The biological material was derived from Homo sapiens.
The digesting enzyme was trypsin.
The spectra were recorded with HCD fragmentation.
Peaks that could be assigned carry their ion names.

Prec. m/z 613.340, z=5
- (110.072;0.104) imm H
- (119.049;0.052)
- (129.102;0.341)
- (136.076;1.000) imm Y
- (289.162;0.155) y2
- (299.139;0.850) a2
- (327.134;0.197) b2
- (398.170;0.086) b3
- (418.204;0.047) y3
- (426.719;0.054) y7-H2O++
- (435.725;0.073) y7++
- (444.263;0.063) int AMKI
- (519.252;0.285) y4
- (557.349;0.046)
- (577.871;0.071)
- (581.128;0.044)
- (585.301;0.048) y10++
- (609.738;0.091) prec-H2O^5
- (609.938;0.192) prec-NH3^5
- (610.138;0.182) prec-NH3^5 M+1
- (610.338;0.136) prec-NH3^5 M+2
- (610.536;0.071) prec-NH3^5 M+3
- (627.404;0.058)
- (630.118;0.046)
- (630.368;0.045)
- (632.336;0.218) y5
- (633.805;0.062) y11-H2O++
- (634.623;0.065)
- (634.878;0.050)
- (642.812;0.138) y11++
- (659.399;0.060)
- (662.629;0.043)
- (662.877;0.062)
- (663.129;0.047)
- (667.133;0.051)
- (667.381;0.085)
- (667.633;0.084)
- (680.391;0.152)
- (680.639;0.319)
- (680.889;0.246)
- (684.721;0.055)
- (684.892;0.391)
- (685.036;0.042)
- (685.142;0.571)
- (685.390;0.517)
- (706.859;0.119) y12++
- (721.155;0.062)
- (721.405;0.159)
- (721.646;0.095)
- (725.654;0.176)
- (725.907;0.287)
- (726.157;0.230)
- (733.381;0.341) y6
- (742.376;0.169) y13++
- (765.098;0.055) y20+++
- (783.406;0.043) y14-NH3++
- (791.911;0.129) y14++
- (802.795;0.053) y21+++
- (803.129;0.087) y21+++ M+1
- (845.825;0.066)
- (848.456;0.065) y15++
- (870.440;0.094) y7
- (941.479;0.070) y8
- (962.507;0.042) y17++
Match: YYAMKILKKEVIVAKDEVAHTLTENR
Conf.: 99%
Modifications: none | Chemical formula: C138H228N36O40S | Monoisotopic mass: 3061.6634 Da | Protein: RAC-alpha serine/threonine-protein kinase (AKT1, P31749) | Species: Homo sapiens